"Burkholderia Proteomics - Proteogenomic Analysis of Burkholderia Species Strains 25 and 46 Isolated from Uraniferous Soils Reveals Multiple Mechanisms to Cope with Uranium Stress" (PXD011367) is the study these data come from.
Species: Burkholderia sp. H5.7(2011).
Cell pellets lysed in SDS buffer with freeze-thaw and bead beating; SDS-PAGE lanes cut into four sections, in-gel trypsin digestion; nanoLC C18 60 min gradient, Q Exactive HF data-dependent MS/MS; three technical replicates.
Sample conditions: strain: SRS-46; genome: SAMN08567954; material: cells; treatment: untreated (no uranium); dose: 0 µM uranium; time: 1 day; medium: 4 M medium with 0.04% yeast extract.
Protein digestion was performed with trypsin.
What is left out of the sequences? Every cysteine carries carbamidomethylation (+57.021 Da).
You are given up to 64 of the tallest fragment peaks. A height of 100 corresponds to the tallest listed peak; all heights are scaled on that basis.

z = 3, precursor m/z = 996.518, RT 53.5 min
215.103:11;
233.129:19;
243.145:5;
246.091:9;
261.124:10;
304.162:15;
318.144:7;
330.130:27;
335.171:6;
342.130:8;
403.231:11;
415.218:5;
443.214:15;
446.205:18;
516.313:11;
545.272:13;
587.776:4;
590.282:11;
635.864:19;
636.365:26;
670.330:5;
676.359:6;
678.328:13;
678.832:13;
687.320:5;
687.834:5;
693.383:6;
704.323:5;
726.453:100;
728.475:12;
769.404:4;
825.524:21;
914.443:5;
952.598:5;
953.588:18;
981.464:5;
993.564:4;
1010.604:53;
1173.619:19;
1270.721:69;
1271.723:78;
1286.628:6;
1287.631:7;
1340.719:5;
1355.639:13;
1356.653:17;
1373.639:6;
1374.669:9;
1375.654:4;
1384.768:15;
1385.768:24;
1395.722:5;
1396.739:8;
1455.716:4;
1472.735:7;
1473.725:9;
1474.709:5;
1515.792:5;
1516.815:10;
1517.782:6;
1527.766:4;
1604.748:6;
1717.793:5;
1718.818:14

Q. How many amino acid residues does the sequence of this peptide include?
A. It has 26 residues.

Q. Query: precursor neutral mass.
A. 2986.532 Da, obtained as 3 × (m/z − 1.00728).

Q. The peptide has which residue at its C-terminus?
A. Arginine, R.

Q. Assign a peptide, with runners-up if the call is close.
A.
1. DVDLFNKPEDISVMNPYGQVPILVER (confident, 99%)

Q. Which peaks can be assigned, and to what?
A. [(215.103, "b2"), (233.129, "int(PY-CO)"), (243.145, "int(NK)"), (246.091, "int(MN)"), (261.124, "int(PY)"), (304.162, "y2"), (318.144, "int(PYG)"), (330.130, "b3"), (342.130, "int(PED)"), (403.231, "y3"), (415.218, "a4"), (443.214, "b4"), (446.205, "int(PYGQ)"), (516.313, "y4"), (545.272, "int(PYGQV)"), (590.282, "b5"), (635.864, "y11++"), (636.365, "y11++ isotope"), (678.328, "b12-H2O++"), (678.832, "b12-NH3++"), (687.320, "b12++"), (704.323, "b6"), (726.453, "y6"), (825.524, "y7"), (953.588, "y8"), (993.564, "y9-NH3"), (1010.604, "y9"), (1270.721, "y11"), (1271.723, "y11 isotope"), (1286.628, "b11"), (1287.631, "b11 isotope"), (1355.639, "b12-H2O"), (1356.653, "b12-NH3"), (1373.639, "b12"), (1384.768, "y12"), (1385.768, "y12 isotope"), (1455.716, "b13-NH3"), (1472.735, "b13"), (1515.792, "y13"), (1717.793, "b15")]

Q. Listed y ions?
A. y2, y3, y4, y6, y7, y8, y9, y11, y12 and y13.

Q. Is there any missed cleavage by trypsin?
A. It has none.

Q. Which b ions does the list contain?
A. b2, b3, b4, b5, b6, b11, b12, b13 and b15.